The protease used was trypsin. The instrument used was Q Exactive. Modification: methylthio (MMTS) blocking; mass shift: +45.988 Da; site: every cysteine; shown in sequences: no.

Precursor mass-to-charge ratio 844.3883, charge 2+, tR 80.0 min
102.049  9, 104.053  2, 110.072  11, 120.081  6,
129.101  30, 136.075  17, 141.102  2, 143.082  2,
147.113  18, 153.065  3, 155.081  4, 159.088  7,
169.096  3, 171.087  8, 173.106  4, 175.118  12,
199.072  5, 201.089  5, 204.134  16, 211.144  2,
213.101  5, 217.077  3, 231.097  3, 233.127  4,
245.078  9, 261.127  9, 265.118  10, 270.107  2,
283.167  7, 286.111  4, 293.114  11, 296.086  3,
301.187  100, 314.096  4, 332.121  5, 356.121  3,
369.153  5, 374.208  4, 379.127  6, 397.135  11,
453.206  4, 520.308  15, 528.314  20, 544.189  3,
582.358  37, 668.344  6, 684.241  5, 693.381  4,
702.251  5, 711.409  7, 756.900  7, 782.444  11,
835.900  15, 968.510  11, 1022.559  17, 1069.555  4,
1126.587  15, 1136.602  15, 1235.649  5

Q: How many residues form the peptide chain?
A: It contains 16 residues.

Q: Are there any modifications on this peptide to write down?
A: The answer is no.

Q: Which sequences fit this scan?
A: EDSTEGTWAEPALPGK
Confidence: 0.90

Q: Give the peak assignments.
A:
ion	m/z
y1-H2O+	129.101
PA-CO internal	141.102
y1+	147.113
PG internal	155.081
PA internal	169.096
AE internal	201.089
y2+	204.134
LP internal	211.144
TE internal	231.097
b2+	245.078
y3+	301.187
b3-H2O+	314.096
b5-H2O+	544.189
y6+	582.358
y7-H2O+	693.381
b7-H2O+	702.251
y7+	711.409
y8+	782.444
y9+	968.510
y10+	1069.555
y11+	1126.587

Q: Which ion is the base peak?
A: m/z 301.187 corresponds to y3+, i.e. the last 3 residues (PGK), charge 1+.